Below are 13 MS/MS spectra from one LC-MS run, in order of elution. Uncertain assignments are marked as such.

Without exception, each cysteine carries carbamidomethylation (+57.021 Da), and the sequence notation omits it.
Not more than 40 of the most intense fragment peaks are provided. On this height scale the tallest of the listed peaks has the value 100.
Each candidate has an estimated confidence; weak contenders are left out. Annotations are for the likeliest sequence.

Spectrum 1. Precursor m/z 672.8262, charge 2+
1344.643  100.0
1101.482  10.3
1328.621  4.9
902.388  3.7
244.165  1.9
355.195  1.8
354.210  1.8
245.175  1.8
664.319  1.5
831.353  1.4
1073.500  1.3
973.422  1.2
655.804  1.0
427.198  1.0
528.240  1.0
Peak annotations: 244.165 (y2), 831.353 (b7), 902.388 (b8), 973.422 (b9), 1101.482 (b10), 355.195 (y3-NH3), 427.198 (b4-NH3), 664.319 (precursor-NH3^2), 1344.643 (precursor)
Plausible peptides:
- ASREEEEAAQPK 90%
Modifications: none

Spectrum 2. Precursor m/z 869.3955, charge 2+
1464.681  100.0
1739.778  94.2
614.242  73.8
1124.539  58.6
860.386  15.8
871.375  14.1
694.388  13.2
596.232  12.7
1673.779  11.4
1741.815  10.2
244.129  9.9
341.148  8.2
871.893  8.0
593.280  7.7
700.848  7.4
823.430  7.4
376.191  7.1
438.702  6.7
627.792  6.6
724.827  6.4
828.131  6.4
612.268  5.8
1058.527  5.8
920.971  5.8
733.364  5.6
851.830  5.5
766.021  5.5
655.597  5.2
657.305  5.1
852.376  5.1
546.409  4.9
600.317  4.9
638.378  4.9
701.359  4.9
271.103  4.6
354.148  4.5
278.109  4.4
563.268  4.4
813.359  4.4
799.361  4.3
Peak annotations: 244.129 (y2), 694.388 (y6), 823.430 (y7), 1124.539 (y10), 1464.681 (y14), 614.242 (b7), 596.232 (b7-H2O), 860.386 (precursor-H2O^2), 341.148 (int(EPGG))
Plausible peptides:
- GSEPGGEPGM[Oxidation]EPKPQPQ 90%
Modifications: oxidation on M10

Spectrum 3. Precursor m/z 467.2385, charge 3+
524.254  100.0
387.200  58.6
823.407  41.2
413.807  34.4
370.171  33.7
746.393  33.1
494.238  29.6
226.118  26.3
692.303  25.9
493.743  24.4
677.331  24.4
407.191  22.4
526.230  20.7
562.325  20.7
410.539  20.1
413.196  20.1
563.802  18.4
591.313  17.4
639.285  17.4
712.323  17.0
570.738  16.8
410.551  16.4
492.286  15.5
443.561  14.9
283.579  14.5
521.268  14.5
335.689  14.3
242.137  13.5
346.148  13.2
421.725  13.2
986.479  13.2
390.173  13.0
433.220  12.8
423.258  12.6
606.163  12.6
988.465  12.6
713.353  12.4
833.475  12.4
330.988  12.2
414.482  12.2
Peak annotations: 387.200 (y3), 524.254 (y4), 639.285 (y5), 823.407 (y7), 986.479 (y8), 493.743 (y8^2), 410.539 (y10^3), 443.561 (y11^3), 370.171 (y3-NH3), 692.303 (y6-H2O), 407.191 (int(DKY))
Plausible peptides:
- AVDKYIADHPDR 90%
Modifications: none

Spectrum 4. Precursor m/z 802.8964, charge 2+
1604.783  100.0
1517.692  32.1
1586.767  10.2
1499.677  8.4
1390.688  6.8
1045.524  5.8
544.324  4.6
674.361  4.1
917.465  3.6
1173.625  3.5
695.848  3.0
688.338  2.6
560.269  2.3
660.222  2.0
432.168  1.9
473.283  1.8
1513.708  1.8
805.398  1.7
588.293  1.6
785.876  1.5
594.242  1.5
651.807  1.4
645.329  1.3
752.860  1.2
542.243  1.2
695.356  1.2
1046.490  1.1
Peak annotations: 473.283 (y4), 544.324 (y5), 917.465 (y8), 1045.524 (y9), 1173.625 (y10), 695.356 (y12^2), 432.168 (b4), 560.269 (b5), 688.338 (b6), 1604.783 (precursor)
Plausible peptides:
- TNTDKQNQMANAIR 90%
Modifications: none

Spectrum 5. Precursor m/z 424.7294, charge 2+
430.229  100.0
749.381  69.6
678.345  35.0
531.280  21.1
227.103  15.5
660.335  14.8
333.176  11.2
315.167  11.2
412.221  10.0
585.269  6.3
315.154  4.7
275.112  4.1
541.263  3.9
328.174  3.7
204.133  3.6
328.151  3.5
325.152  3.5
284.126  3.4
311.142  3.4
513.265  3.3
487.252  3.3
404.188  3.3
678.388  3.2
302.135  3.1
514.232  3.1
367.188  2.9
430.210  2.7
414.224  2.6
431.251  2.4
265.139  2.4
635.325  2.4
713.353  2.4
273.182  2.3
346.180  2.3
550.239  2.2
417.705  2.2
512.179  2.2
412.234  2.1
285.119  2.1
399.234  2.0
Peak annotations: 204.133 (y2), 333.176 (y3), 430.229 (y4), 531.280 (y5), 678.345 (y6), 749.381 (y7), 315.167 (y3-H2O), 412.221 (y4-H2O), 513.265 (y5-H2O), 660.335 (y6-H2O), 227.103 (int(PE)), 284.126 (int(PEG)), 328.151 (int(TPE))
Plausible peptides:
- VAFTPEGK 99%
Modifications: none

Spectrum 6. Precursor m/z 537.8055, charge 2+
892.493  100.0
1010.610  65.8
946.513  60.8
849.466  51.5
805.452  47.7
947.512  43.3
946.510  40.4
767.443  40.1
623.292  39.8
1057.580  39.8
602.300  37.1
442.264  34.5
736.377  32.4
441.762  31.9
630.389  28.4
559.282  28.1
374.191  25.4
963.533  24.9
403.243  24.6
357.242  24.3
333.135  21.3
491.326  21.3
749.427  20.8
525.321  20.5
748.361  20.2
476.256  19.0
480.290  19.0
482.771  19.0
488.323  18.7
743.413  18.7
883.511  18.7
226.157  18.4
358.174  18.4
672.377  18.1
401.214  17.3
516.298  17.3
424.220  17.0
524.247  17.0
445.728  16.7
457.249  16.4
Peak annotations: 476.256 (y4), 623.292 (y5), 736.377 (y6), 849.466 (y7), 946.510 (y8), 226.157 (b2), 672.377 (y6-CH4SO), 947.512 (y8 13C)
Plausible peptides:
- KPLIM[Oxidation]MTPK 80%
- KPLIMM[Oxidation]TPK 15%
The peaks do not settle the modification site.

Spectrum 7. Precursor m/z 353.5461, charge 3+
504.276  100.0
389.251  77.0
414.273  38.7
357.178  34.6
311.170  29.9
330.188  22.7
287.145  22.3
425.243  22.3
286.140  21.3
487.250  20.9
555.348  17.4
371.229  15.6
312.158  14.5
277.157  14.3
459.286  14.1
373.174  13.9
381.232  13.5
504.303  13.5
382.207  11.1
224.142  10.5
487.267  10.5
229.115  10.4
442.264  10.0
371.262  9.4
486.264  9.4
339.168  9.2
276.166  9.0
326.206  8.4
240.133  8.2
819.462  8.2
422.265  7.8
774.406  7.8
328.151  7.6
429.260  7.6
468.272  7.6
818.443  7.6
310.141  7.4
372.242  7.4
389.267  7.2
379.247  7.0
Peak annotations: 276.166 (y2), 389.251 (y3), 504.276 (y4), 371.229 (b3), 442.264 (b4), 555.348 (b5), 486.264 (y4-H2O), 487.250 (y4-NH3), 425.243 (b4-NH3), 414.273 (a4)
Plausible peptides:
- LKEAIDLTR 99%
Modifications: none

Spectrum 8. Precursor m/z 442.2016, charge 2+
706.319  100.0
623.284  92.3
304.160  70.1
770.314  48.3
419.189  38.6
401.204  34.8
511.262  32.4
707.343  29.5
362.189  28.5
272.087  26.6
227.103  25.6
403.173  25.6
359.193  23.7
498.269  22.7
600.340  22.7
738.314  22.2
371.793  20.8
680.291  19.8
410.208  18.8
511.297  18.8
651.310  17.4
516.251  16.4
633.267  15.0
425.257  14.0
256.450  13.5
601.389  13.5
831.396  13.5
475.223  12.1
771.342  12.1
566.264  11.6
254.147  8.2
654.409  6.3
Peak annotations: 304.160 (y2), 419.189 (y3), 566.264 (y4), 623.284 (y5), 770.314 (y6), 706.319 (y6-CH4SO)
Plausible peptides:
- LM[Oxidation]GFDER 99%
Modifications: oxidation on M2

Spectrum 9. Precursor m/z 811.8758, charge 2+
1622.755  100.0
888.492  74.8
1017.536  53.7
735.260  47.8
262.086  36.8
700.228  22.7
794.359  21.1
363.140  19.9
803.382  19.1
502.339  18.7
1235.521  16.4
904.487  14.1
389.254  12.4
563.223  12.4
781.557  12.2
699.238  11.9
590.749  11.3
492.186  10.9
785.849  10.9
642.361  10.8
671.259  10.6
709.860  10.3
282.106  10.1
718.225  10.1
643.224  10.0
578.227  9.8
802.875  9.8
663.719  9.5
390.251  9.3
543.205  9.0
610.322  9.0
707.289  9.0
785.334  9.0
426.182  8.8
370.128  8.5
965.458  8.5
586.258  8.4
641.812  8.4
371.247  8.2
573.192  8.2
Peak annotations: 389.254 (y3), 502.339 (y4), 888.492 (y8), 1017.536 (y9), 262.086 (b2), 363.140 (b3), 735.260 (b6), 371.247 (y3-H2O), 671.259 (b6-CH4SO), 718.225 (b6-NH3), 802.875 (precursor-H2O^2), 1622.755 (precursor)
Plausible peptides:
- M[Oxidation]NTENEPTGMLTIR 90%
Modifications: oxidation on M1

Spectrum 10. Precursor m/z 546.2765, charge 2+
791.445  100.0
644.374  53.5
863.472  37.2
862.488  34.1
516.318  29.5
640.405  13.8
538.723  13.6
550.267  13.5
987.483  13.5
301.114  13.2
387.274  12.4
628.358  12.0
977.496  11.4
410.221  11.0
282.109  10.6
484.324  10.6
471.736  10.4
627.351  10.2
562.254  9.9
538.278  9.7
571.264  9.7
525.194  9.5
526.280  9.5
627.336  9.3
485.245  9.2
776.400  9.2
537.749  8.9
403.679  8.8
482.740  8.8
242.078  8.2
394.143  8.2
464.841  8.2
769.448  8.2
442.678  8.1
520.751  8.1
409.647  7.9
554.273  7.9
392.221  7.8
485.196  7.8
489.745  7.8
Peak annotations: 387.274 (y3), 516.318 (y4), 644.374 (y5), 791.445 (y6), 862.488 (y7), 977.496 (y8), 301.114 (b3), 627.351 (y5-NH3)
Plausible peptides:
- NDAFQELVR 99%
Modifications: none

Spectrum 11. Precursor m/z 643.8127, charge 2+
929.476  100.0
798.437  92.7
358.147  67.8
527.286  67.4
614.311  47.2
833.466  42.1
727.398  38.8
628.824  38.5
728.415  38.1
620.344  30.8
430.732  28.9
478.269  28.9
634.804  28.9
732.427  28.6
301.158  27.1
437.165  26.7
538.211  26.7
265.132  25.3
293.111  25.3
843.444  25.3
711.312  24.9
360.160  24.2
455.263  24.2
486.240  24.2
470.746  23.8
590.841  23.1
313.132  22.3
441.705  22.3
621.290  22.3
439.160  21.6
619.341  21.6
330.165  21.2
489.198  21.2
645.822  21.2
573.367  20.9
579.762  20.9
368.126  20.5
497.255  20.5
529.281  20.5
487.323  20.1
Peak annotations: 527.286 (y5), 614.311 (y6), 727.398 (y7), 798.437 (y8), 929.476 (y9), 358.147 (b3), 489.198 (b4), 634.804 (precursor-H2O^2)
Plausible peptides:
- NGWMALSPEGPK 90%
Modifications: none

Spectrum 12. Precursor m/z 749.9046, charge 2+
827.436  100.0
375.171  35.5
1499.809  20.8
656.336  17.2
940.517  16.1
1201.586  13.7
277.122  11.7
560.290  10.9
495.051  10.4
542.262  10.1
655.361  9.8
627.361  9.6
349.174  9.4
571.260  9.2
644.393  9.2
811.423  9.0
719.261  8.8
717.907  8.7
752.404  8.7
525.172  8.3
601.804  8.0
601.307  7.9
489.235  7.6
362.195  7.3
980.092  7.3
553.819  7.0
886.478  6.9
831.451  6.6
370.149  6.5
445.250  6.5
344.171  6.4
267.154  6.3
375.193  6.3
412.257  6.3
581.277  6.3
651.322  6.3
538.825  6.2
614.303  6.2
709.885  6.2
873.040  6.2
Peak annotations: 489.235 (y4), 827.436 (y7), 940.517 (y8), 1201.586 (y10), 601.307 (y10^2), 412.257 (b4), 542.262 (b5-NH3), 655.361 (b6-NH3), 752.404 (b7-NH3), 717.907 (precursor-CH4SO^2), 375.171 (int(INM[Oxidation])), 601.804 (y10^2 13C)
Plausible peptides:
- ALINM[Oxidation]LPLQQGER 90%
Modifications: oxidation on M5

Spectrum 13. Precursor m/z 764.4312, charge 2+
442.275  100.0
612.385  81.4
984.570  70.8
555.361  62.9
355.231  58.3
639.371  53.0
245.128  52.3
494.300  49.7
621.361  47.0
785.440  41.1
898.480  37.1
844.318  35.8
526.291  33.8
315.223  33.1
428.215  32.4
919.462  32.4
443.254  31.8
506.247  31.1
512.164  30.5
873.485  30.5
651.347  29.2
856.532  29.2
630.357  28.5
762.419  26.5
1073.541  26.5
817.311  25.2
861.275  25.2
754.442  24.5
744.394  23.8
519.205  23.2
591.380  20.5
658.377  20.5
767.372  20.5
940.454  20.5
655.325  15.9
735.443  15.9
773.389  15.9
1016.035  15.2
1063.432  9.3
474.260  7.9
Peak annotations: 442.275 (y4), 555.361 (y5), 612.385 (y6), 984.570 (y9), 443.254 (b4), 785.440 (b7), 526.291 (b5-H2O), 639.371 (b6-H2O), 898.480 (b8-H2O)
Plausible peptides:
- TVIETIQMGIPVAR 90%
Modifications: none

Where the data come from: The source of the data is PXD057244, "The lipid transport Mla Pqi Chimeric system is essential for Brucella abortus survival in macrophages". Sample: Brucella abortus. Experimental condition: material: cell lysate; extract: Strep-tag affinity pull-down of MpcA (MagStrep XT beads). The protease used was trypsin. Source instrument: timsTOF Pro.